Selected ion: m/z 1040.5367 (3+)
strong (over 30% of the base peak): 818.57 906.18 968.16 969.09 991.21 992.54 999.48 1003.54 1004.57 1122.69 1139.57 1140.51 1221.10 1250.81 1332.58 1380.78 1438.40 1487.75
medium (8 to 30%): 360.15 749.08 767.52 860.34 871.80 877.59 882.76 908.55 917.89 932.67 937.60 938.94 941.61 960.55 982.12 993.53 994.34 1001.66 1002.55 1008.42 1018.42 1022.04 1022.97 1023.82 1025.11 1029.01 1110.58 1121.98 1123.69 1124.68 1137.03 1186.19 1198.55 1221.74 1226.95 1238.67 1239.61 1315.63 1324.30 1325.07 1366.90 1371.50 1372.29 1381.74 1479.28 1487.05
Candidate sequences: {"SLEKPLVGNLAPDFEAEAVFDQEFINVK": "very high"}
Modified residues: none
Formula: C143H219N33O45
Monoisotopic mass: 3118.5863 Da
Precursor error: +0.6 ppm
Share of listed intensity explained: 46%
Source protein: thioredoxin-dependent peroxiredoxin (KP509_26G053500, A0A8T2RKZ8)
Position in protein: 76-103
Taxon: Ceratopteris richardii
Residues the ladder does not order: S1-L6, G8-A11, P12-E17, N26-K28
Matched peaks: 360.15 (y(3)), 767.52 (b(7)), 877.59 (y(7)), 906.18 (b(17)^2), 932.67 (b(18)-H2O^2), 941.61 (b(18)^2), 982.12 (b(19)-H2O^2), 991.21 (b(19)^2), 992.54 (y(8)), 993.53 (y(8) iso1), 999.48 (y(17)^2), 1121.98 (b(21)^2), 1122.69 (b(11)), 1123.69 (b(11) iso1), 1139.57 (y(9)), 1140.51 (y(9) iso1), 1186.19 (b(22)^2), 1226.95 (y(22)^2), 1238.67 (y(10)), 1239.61 (y(10) iso1), 1250.81 (b(23)^2), 1324.30 (b(24)^2), 1380.78 (b(25)^2)

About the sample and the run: The sample material stems from Ceratopteris richardii. Conditions of this sample: run type: fraction series; material: frond extract; extract: native extract, size exclusion chromatography. Enzyme: trypsin. Spectra from Orbitrap Fusion. Fragment m/z values are accurate only to about 0.5.